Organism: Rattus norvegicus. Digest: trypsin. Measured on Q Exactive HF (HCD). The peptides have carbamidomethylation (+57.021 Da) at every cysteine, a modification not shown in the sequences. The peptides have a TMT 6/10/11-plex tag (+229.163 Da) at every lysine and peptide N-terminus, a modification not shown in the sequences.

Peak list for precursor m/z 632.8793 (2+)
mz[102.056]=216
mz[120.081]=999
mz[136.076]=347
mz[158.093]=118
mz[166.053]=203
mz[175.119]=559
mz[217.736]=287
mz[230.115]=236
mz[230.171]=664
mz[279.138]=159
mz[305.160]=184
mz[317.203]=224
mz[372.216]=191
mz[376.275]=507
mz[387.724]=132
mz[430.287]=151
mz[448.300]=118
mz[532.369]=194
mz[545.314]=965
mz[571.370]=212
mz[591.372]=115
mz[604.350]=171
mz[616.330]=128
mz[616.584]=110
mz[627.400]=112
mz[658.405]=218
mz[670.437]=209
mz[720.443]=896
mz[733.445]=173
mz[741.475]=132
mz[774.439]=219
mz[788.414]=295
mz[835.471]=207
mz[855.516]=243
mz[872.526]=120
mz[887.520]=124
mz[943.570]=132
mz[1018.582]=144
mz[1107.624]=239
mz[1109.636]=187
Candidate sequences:
* SLN[+0.9840]ILTAFR | confident
Mods: deamidation on N3
Molecular formula: C55[13C]4H98N13[15N]O16
Theoretical neutral mass: 1263.7390 Da
Intensity explained: 50%
Bonds covered: 7 of 8
Protein: Endoplasmic reticulum resident protein 29 (Erp29, P52555)
Residues: 243-251
Protein's organism: Rattus norvegicus
Residues the ladder does not order: L5-T6
Peak annotations: 175.119 is y1 +R, 720.443 is y6, 835.471 is y7 +N[+0.9840], 317.203 is b1 +S, 430.287 is b2 +L, 545.314 is b3 +N[+0.9840], 658.405 is b4 +I, 872.526 is b6 +LT, 943.570 is b7 +A, 158.093 is y1-NH3, 305.160 is y2-NH3, 120.081 is immonium F, 230.171 is cleaved tag